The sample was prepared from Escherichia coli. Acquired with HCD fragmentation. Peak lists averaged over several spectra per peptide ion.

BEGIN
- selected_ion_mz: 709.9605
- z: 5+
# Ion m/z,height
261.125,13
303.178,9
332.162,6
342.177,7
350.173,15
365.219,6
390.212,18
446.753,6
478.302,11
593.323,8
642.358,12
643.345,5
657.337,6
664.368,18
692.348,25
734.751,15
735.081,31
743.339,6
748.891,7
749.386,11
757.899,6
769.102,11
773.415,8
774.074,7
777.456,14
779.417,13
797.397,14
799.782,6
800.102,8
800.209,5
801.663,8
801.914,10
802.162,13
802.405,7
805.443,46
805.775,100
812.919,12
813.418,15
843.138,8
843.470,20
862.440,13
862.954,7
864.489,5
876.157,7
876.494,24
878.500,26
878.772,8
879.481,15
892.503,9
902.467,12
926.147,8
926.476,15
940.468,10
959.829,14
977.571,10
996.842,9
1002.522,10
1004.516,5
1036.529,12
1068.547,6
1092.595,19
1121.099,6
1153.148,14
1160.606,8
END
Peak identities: y3 +FAK (365.219) | y4 +L (478.302) | y6 +AD (664.368) | y7 +I (777.456) | y8 +T (878.500) | y9 +V (977.571) | y10 +D (1092.595) | y16(2+) (940.468) | y17(2+) +K (1004.516) | y18(2+) +Q (1068.547) | y20(2+) +AL (1160.606) | y20(3+) (774.074) | y24(3+) (926.147) | y25(3+) +T (959.829) | y26(3+) +Q (1002.522) | b16(2+) (902.467) | y24(3+)+i (926.476)
Assignment: N[Deamidated]INPTQTAAWQALQKHFDEMKDVTIADLFAK
Estimated probability: 55%
Other contenders: NIN[Deamidated]PTQTAAWQALQKHFDEMKDVTIADLFAK, probability 45%
Protein: Glucose-6-phosphate isomerase (pgi, P0A6T1)
Organism: Escherichia coli